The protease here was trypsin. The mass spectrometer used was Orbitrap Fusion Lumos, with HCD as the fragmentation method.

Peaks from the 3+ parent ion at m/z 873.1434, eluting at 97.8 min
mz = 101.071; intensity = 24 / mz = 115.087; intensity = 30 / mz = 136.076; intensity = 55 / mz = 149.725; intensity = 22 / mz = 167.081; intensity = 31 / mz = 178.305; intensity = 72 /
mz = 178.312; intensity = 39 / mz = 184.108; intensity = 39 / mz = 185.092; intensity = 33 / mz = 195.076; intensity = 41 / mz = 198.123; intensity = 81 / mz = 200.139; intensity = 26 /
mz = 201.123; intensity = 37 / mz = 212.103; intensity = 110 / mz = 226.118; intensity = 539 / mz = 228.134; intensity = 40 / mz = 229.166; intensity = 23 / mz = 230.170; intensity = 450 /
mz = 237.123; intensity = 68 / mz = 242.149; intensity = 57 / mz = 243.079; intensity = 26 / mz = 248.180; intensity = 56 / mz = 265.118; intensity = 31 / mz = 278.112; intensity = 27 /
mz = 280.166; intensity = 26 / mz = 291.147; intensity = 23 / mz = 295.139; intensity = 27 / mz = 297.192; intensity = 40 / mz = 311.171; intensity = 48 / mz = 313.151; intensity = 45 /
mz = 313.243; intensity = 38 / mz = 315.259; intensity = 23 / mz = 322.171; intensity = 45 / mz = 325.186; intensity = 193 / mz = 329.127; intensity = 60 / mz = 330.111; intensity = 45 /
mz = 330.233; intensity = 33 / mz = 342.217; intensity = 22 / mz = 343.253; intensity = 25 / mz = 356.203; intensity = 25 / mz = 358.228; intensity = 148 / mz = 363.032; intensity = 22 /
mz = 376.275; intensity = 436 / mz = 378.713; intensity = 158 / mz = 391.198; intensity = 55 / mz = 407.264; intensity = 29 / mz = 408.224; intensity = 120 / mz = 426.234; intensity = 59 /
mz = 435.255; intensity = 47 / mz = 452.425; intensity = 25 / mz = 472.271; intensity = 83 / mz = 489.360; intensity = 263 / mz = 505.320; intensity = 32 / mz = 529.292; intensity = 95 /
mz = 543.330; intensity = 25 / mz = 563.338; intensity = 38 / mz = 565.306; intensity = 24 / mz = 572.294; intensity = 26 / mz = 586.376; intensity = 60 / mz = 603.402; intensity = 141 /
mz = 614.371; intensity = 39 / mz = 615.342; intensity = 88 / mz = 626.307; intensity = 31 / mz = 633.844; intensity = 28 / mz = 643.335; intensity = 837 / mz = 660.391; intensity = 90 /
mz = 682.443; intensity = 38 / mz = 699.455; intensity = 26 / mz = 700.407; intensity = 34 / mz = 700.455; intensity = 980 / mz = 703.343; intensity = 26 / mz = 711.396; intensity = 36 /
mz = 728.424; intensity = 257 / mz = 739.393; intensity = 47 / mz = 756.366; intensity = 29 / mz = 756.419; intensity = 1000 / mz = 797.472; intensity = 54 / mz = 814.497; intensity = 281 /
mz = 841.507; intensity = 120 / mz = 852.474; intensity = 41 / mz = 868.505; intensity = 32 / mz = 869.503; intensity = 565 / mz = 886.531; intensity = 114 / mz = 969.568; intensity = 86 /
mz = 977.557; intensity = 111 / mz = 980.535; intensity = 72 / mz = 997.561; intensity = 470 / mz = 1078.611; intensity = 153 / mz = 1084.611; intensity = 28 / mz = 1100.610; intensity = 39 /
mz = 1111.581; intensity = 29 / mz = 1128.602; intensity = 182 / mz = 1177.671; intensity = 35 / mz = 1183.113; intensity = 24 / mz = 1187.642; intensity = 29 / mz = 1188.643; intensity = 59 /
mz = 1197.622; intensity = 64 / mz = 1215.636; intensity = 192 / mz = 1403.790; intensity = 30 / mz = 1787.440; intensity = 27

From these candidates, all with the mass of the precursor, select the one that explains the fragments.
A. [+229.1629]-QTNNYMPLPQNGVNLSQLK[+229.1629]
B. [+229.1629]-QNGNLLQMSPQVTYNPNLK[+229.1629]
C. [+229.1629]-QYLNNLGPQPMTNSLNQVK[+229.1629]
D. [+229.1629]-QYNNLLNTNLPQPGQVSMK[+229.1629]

(B)

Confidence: confident
Fragment matches: b5 = 756.42; y4 = 700.46; b4 = 643.34; b6 = 869.50; PQ internal = 226.12; b7 = 997.56; tag ion = 230.17; y1 = 376.28; y5 = 814.50; y2 = 489.36; a5 = 728.42; PQV internal = 325.19; b9 = 1215.64; b8 = 1128.60; y7 = 1078.61; b1 = 358.23; y3 = 603.40; a6 = 841.51; y6 = 977.56; NP internal = 212.10; b3 = 529.29; a4 = 615.34; a7 = 969.57; b2 = 472.27; PQ-CO internal = 198.12; b7-NH3 = 980.54; TY-CO internal = 237.12; b9-H2O = 1197.62; y3-NH3 = 586.38; PQVT internal = 426.23; LQ internal = 242.15; imm. Y = 136.08; y5-NH3 = 797.47; b5-NH3 = 739.39; SPQ internal = 313.15; b6-NH3 = 852.47; NL internal = 228.13; NP-CO internal = 184.11; a8 = 1100.61; y4-H2O = 682.44; VT internal = 201.12; y8 = 1177.67; SP internal = 185.09; a1 = 330.23; b4-NH3 = 626.31; SP-H2O internal = 167.08; TY internal = 265.12; b8-NH3 = 1111.58; a9 = 1187.64; YN internal = 278.11; SPQ-H2O internal = 295.14; NL-CO internal = 200.14; PQVTYN internal = 703.34; imm. Q = 101.07; y4-NH3 2+ = 342.22